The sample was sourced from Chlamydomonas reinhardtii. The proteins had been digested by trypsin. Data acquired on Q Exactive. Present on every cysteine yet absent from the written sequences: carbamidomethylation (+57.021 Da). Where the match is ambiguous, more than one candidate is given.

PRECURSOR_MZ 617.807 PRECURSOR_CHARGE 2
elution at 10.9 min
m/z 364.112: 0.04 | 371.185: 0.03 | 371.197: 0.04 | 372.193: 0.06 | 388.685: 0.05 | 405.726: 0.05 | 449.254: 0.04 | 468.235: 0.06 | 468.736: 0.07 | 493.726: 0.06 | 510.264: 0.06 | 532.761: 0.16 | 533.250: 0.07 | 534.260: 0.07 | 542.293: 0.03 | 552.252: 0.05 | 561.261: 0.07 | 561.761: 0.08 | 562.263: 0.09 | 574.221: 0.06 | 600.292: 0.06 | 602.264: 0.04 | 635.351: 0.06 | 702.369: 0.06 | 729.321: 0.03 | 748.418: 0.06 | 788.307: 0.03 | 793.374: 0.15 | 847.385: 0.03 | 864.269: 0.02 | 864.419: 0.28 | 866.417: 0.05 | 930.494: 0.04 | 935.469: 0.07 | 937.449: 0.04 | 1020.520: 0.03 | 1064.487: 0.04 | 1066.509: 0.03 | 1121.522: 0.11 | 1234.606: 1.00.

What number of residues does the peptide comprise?
Residues: 11.

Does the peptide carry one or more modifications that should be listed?
No modification to report.

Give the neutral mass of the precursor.
1233.599 Da, i.e. (m/z − 1.00728) × 2.

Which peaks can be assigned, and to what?
ion	m/z
b4	371.20
y6-NH3++	388.69
y8++	468.24
y8++ iso1	468.74
y9++	532.76
y10-H2O++	552.25
y10++	561.26
y10++ iso1	561.76
y10++ iso2	562.26
b6	602.26
y6	793.37
y7-NH3	847.39
y7	864.42
y8	935.47
y9	1064.49
y10	1121.52
prec	1234.61

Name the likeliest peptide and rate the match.
LGEAACCAVKR
Estimated confidence: confident, 99%

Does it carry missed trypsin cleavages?
Yes; the enzyme missed 1, after K10.

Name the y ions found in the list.
y6, y7, y8, y9 and y10.

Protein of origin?
FAD-binding domain-containing protein (CHLRE_16g690431v5, A8JAG1), residues 153 to 163.

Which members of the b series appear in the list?
b4 and b6.